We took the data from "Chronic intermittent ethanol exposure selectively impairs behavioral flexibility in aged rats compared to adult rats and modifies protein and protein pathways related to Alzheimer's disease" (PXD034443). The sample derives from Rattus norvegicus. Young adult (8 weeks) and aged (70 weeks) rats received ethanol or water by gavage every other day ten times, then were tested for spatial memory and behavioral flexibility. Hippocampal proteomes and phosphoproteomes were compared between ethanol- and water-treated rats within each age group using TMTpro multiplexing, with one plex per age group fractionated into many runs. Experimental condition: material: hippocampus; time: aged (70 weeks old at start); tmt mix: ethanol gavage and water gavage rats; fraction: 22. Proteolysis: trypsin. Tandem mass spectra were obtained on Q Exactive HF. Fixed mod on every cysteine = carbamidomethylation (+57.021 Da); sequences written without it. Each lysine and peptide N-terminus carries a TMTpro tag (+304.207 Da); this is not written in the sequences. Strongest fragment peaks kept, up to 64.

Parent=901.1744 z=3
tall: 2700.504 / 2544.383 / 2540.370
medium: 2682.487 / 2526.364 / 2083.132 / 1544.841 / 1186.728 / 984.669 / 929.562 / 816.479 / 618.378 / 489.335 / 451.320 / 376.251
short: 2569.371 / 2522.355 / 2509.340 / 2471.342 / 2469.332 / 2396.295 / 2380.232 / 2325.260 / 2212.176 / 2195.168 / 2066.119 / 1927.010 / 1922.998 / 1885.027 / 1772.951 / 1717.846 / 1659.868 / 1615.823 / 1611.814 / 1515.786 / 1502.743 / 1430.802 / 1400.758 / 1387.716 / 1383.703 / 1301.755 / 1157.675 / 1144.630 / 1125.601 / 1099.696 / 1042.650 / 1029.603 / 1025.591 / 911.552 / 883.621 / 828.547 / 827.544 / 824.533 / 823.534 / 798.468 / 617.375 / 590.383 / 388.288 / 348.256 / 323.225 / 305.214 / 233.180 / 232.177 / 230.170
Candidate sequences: {"ALEPTILDNEDSDTKK": 0.99}
Mods: only the fixed ones; Formula: C99[13C]21H200N22[15N]6O40; Theoretical neutral mass: 2700.5003 Da; Precursor mass error: +0.4 ppm; Explained intensity: 41%; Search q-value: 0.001; Protein match: Excitatory amino acid transporter 3 (Slc1a1, P51907); Residues: 485-500; Protein's organism: Rattus norvegicus; Neutral mass: 2700.501 Da; Cleavage: one end was not made by the enzyme
Peaks accounted for:
m/z 305.21: tag ion
m/z 348.26: a1
m/z 376.25: b1
m/z 451.32: y1
m/z 489.34: b2
m/z 590.38: a3
m/z 618.38: b3
m/z 798.47: b5-H2O
m/z 816.48: b5
m/z 883.62: y2
m/z 911.55: b6-H2O
m/z 929.56: b6
m/z 984.67: y3
m/z 1042.65: b7
m/z 1099.70: y4
m/z 1157.68: b8
m/z 1186.73: y5
m/z 1301.76: y6
m/z 1400.76: b10
m/z 1430.80: y7
m/z 1515.79: b11
m/z 1544.84: y8
m/z 1659.87: y9
m/z 1717.85: b13
m/z 1772.95: y10
m/z 2066.12: y13-H2O
m/z 2195.17: y14-H2O